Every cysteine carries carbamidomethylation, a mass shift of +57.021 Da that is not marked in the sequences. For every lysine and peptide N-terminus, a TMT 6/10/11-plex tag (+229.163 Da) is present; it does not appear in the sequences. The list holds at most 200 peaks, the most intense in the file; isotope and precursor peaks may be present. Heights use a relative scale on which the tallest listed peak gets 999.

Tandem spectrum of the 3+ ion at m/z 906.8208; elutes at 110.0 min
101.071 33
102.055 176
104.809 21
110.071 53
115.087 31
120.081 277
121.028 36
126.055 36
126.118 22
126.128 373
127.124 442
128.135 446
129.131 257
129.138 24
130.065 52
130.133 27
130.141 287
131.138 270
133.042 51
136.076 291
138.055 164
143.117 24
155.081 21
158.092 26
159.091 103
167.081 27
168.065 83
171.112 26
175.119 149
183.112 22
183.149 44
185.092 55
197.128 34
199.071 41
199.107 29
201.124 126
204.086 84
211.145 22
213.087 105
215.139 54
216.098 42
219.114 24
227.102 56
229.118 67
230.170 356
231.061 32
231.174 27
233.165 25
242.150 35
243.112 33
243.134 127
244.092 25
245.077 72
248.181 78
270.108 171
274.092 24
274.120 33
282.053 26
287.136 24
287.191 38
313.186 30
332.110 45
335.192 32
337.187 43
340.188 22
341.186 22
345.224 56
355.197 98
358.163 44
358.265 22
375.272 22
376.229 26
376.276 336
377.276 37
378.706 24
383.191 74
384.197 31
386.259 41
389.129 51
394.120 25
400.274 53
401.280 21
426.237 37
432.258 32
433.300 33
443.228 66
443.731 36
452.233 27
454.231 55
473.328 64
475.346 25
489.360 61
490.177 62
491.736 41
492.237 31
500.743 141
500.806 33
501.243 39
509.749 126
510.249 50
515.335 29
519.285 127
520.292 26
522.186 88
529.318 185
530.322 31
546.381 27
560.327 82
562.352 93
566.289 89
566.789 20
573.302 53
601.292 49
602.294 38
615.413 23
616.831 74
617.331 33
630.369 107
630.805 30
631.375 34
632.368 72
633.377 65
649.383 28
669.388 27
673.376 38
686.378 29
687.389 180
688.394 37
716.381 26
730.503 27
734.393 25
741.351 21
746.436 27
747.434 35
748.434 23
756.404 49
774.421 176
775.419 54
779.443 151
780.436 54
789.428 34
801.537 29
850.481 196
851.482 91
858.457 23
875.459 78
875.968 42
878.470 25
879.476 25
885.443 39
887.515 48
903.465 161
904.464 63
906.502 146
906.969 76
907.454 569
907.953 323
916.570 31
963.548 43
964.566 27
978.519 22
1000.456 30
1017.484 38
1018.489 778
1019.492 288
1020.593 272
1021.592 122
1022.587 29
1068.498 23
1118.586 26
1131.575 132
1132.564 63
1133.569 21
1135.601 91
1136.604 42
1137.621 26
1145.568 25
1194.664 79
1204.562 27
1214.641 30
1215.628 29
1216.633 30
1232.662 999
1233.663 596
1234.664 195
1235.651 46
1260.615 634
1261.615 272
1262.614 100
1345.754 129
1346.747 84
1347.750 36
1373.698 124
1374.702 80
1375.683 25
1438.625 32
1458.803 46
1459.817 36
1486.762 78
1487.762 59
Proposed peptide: GIETGSEDLEILPN(deam)GLAFISSGLR, probability 99%
Mods: deamidation on N14 | Theoretical neutral mass: 2717.4326 Da | Error: +2.9 ppm | Matched intensity: 66%
What each peak is: 1232.66 [y12]; 1018.49 [b8]; 1260.62 [b10]; 1233.66 [y12 isotope]; 128.14 [reporter ion]; 127.12 [reporter ion]; 126.13 [reporter ion]; 230.17 [tag ion]; 1019.49 [b8 isotope]; 130.14 [reporter ion]; 120.08 [immonium F]; 1020.59 [y10]; 1261.62 [b10 isotope]; 131.14 [reporter ion]; 129.13 [reporter ion]; 850.48 [y8]; 1234.66 [y12 2nd isotope]; 529.32 [b3]; 687.39 [b5]; 774.42 [b6]; 102.06 [immonium E]; 270.11 [int. PN(deam)G]; 903.47 [b7]; 779.44 [y7]; 175.12 [y1]; 1131.58 [b9]; 1345.75 [y13]; 243.13 [int. IE]; 519.29 [y5]; 201.12 [int. IS]; 1373.70 [b11]; 1021.59 [y10 isotope]; 630.37 [b4]; 213.09 [int. PN(deam)]; 1262.61 [b10 2nd isotope]; 851.48 [y8 isotope]; 1135.60 [y11]; 1346.75 [y13 isotope]; 1374.70 [b11 isotope]; 1486.76 [b12]; 383.19 [int. LPN(deam)G]; 616.83 [y12++]; 632.37 [y6]; 245.08 [int. ED]; 229.12 [int. DL]; 904.46 [b7 isotope]; 1487.76 [b12 isotope]; 345.22 [y3]; 454.23 [int. PN(deam)GLA]; 185.09 [int. PN(deam)-CO]; 215.14 [int. IE-CO]; 775.42 [b6 isotope]; 400.27 [b2]; 389.13 [int. GSED]; 756.40 [b6-H2O]; 1458.80 [y14]; 332.11 [int. SED]; 358.16 [int. EDL]; 183.15 [int. LP-CO]; 963.55 [y9]; 1136.60 [y11 isotope]; 885.44 [b7-H2O]; 287.19 [b1]; 673.38 [y13++]; 688.39 [b5 isotope]; 1459.82 [y14 isotope]; 1347.75 [y13 2nd isotope]; 242.15 [int. GLA]; 631.38 [b4 isotope]; 617.33 [y12++ isotope]; 432.26 [y4]; 530.32 [b3 isotope]; 384.20 [int. LPN(deam)G isotope]; 1216.63 [y23++]; 1214.64 [y12-H2O]; 1215.63 [y12-NH3]; 1022.59 [y10 2nd isotope]; 130.13 [reporter ion]; 231.17 [tag ion isotope]; 669.39 [b5-H2O]; 158.09 [y1-NH3]; 520.29 [y5 isotope]; 171.11 [int. GL]; 1118.59 [y11-NH3]; 219.11 [int. AF]; 143.12 [int. GL-CO]; 129.14 [reporter ion]; 126.12 [reporter ion]; 183.11 [int. IS-H2O]; 211.15 [int. LP]; 401.28 [b2 isotope]

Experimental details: Sample source (organism): Canis lupus. The sample: material: serum. Digested with trypsin. The peptides were measured on Q Exactive.